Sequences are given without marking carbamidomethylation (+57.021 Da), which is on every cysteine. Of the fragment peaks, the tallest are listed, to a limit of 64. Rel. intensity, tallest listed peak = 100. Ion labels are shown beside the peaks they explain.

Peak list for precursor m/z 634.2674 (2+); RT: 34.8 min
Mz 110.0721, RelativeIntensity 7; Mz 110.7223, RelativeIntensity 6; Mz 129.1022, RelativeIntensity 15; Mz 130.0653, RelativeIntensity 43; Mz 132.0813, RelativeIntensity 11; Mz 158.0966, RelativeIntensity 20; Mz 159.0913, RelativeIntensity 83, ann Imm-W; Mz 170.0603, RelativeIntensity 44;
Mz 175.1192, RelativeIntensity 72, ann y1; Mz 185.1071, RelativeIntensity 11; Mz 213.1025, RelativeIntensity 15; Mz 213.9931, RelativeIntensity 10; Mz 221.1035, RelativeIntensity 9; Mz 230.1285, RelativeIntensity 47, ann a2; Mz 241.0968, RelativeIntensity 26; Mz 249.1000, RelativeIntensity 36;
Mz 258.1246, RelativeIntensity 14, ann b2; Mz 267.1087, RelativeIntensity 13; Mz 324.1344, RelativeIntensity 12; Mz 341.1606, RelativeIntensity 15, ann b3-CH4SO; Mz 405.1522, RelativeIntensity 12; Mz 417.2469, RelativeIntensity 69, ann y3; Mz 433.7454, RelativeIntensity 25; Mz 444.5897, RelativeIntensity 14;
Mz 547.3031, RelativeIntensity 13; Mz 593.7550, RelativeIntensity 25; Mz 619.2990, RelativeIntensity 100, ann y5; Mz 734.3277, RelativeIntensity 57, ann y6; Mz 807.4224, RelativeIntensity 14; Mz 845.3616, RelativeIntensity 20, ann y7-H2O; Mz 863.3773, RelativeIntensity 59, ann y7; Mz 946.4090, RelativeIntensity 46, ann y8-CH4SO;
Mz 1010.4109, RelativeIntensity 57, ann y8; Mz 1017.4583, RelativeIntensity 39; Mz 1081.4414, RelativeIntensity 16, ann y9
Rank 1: WAM[Oxidation]EDSDLER
Chance of being right: 99%
Other contenders: none close
PTMs: oxidation on M3 | Molecular formula: C52H78N14O21S | Error: +1.2 ppm | Protein's organism: Homo sapiens

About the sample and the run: The analysed material came from Homo sapiens. Frag. method: HCD.